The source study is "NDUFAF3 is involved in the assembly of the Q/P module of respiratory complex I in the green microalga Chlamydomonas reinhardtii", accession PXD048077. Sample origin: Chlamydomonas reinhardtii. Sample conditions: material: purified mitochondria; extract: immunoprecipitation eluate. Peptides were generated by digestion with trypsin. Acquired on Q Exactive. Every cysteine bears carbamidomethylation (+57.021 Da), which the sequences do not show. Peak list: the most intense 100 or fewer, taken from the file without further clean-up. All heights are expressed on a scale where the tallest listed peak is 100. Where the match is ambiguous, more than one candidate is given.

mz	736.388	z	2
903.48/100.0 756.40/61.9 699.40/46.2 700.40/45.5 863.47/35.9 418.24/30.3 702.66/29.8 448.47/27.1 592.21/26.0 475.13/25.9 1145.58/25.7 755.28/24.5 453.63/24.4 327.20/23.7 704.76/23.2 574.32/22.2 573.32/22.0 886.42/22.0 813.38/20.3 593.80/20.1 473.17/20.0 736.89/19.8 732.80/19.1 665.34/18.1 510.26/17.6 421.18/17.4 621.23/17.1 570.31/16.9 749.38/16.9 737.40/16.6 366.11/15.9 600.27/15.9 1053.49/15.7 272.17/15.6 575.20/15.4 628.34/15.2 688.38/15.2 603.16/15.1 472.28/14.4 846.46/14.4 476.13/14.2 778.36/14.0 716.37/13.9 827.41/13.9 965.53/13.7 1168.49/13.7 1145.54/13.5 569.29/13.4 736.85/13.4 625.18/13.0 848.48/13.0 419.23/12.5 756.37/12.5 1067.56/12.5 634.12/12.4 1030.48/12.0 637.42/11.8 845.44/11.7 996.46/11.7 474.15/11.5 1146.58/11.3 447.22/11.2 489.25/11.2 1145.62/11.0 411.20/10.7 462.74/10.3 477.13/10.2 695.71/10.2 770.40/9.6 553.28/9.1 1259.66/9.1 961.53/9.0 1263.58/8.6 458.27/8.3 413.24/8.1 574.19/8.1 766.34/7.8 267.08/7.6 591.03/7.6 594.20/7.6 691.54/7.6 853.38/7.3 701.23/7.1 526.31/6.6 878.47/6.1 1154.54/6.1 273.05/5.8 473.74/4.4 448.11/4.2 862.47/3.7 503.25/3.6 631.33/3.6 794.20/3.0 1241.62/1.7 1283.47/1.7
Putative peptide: NVINQFGALAGDPR
P(correct): 90%
Mods: none | Share of listed intensity explained: 23% | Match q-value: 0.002 | Taxon: Chlamydomonas reinhardtii
Peak assignments:
272.17	y2
628.34	y6
756.40	y8
903.48	y9
1145.58	y11
327.20	b3
716.37	b6
886.42	y9-NH3
1241.62	y12-NH3
756.37	b7-NH3
827.41	b8-NH3
1067.56	b11-H2O
688.38	a6
1146.58	y11 iso1